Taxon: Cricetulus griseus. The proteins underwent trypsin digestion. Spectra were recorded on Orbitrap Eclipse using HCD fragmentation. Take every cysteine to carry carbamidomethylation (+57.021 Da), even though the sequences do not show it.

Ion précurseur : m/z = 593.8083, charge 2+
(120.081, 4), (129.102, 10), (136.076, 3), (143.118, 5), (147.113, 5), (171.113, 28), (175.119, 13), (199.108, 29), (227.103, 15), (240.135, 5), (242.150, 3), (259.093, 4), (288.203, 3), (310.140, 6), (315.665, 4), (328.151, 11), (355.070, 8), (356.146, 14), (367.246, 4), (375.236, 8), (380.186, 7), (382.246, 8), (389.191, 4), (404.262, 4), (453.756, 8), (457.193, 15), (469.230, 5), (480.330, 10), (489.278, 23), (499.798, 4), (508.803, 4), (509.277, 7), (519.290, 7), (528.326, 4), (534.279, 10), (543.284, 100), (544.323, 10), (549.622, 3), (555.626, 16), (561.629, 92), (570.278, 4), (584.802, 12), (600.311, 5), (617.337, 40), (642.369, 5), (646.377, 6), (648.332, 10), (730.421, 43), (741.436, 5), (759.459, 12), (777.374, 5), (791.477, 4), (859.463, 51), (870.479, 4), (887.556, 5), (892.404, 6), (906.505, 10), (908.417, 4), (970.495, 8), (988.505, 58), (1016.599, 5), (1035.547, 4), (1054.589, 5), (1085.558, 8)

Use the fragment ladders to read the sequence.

Neutral mass 1185.602 Da (precursor m/z 593.8083, 2+).

The y series is read from the C-terminus and starts from water plus a proton (19.018):
y1 175.119: +156.101 = R
y2 288.203: +113.084 = L/I
y3 375.236: +87.033 = S
y4 489.278: +114.042 = N
y5 617.337: +128.059 = Q
y6 730.421: +113.084 = L/I
y7 859.463: +129.042 = E
y8 988.505: +129.042 = E
y9 1085.558: +97.053 = P
Subtracting the last y ion from MH+: 101.05 = T

Beginning at a proton (1.007), read the b ions from the N-terminus:
b2 199.108: +198.101 = tentatively P + T, order unknown
b3 328.151: +129.043 = E
b4 457.193: +129.042 = E
b5 570.278: +113.085 = L/I

The matching sequence is TPEELQNSLR, which has a calculated mass of 1185.599 Da. These steps cannot tell L from I.

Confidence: very strong, 99%
Interpreted peaks: y9²⁺ 543.284, y8 988.505, y7 859.463, y6 730.421, y5 617.337, b2 199.108, a2 171.113, y4 489.278, int PE 227.103, b4 457.193, int PEE 356.146, y1 175.119, prec-H2O²⁺ 584.802, b3 328.151, y9-H2O²⁺ 534.279, y3 375.236, y9 1085.558, y8-H2O 970.495, b3-H2O 310.140, y5-NH3 600.311, int PEEL 469.230, b5 570.278, int EE 259.093, y2 288.203, int LQ 242.150
Probably mixed in: VAEKLEALSVK/2 at m/z 593.86, with y1 147.113, y6 646.377, y7 759.459, y8 887.556, y9 1016.599